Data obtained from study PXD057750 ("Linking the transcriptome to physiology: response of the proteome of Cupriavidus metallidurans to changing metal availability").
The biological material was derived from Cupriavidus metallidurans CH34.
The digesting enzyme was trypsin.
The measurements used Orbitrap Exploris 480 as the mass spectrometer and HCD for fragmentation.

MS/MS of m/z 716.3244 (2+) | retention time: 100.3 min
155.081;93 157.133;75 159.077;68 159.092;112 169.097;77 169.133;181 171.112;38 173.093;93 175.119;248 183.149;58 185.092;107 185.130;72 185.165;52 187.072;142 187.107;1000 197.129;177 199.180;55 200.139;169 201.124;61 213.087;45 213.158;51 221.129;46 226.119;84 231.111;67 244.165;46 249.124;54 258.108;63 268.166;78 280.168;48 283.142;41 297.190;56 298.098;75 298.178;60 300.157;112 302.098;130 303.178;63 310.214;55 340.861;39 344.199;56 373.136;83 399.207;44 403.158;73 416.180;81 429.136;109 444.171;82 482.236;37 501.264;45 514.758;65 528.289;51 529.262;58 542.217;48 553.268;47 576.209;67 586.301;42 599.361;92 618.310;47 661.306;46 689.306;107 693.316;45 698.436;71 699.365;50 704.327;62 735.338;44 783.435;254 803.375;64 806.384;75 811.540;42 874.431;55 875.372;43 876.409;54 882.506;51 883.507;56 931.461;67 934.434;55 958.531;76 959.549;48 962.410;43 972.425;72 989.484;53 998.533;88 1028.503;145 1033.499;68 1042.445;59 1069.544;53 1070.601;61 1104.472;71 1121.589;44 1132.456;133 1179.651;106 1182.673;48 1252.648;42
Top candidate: AADDALFMHC[+57.0215]LPA (confidence 99%)
Calculated monoisotopic mass: 1430.6323 Da; Share of listed intensity explained: 22%; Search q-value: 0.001; Taxon: Cupriavidus metallidurans; Measured neutral mass: 1430.634 Da; Termini: one end was not made by the enzyme; Residues the ladder does not order: A1-D3, L6-F7, M8-H9, P12-A13
Explained peaks: {"187.107": "y2", "1132.456": "b10", "373.136": "b4", "444.171": "b5", "416.180": "a5", "169.097": "y2-H2O", "972.425": "b9", "258.108": "b3", "704.327": "b7"}